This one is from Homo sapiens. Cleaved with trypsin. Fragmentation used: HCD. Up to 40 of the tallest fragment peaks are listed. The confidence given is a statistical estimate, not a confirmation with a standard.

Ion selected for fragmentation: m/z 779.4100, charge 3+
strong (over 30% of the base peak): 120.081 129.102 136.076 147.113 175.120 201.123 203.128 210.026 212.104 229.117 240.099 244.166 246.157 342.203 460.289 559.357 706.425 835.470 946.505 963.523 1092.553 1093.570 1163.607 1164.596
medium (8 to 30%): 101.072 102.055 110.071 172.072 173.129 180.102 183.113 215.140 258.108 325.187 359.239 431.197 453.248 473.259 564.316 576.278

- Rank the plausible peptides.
  DILM(ox)SLTVGNLAEQEFVTIAR (confidence 99%)

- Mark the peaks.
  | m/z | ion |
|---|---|
| 175.12 | y1 |
| 246.16 | y2 |
| 359.24 | y3 |
| 460.29 | y4 |
| 559.36 | y5 |
| 706.43 | y6 |
| 835.47 | y7 |
| 963.52 | y8 |
| 1092.55 | y9 |
| 1163.61 | y10 |
| 229.12 | b2 |
| 342.20 | b3 |
| 576.28 | b5 |
| 946.51 | b9 |
| 473.26 | y8-H2O 2+ |
| 201.12 | a2 |
| 172.07 | internal-GN |
| 215.14 | internal-LT |
| 240.10 | internal-EQ-H2O |
| 258.11 | internal-EQ |
| 101.07 | Imm-Q |
| 102.06 | Imm-E |
| 120.08 | Imm-F |

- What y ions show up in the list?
  y1, y2, y3, y4, y5, y6, y7, y8, y9 and y10.

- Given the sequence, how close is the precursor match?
  Computed m/z 779.4104, giving -0.5 ppm error.

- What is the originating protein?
  EF-hand domain-containing family member C2 (EFHC2, Q5JST6), residues 585 to 605.

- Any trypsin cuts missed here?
  No.